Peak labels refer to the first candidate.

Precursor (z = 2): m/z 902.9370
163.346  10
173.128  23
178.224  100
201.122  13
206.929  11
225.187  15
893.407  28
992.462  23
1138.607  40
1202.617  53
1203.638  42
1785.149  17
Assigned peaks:
y9 893.407
y10 +V 992.462
y12 +PL 1202.617
b2 +SL 201.122
y12-CH4SO 1138.607
a2 173.128
Call: SLEDSAPLVDAAADM[+15.9949]GVK
Chance of being right: 60%

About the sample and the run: The sample material stems from Pyropia haitanensis. Sample conditions: material: thalli; treatment: desiccation to 5% relative water content. Cleavage enzyme: trypsin. MS/MS on Orbitrap Fusion Lumos, fragmentation by HCD.